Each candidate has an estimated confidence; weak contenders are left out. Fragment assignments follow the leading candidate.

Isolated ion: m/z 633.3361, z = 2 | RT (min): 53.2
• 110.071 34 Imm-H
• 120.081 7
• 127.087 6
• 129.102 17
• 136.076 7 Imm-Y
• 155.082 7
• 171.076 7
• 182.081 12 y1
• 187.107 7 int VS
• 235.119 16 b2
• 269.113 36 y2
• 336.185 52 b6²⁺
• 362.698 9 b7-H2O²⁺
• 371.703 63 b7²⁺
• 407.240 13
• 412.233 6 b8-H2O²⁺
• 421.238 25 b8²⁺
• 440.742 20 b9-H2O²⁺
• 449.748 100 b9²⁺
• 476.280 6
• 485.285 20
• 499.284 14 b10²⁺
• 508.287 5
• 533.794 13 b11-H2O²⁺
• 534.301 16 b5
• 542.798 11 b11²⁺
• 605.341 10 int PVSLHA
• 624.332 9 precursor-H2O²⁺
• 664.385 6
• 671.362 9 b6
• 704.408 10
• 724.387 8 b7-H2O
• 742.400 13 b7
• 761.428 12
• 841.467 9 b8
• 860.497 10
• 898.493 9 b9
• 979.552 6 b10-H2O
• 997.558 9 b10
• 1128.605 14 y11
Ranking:
1) HPVSLHAVGVSY	99%
Calculated monoisotopic mass: 1264.6564 Da
Error: +1.0 ppm
Intensity explained: 81%
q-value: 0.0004
From protein: Coagulation factor VIII (F8, P00451)
Position in protein: 113-124
Organism: Homo sapiens
Observed mass: 1264.658 Da
Residues the ladder does not order: V3-L5

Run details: The sample was prepared from Homo sapiens. Conditions of this sample: extract: HLA-I bound peptides (immunoprecipitation). The peptides were not produced by a protease digestion step. Tandem mass spectra were obtained on Orbitrap Fusion Lumos by means of HCD fragmentation.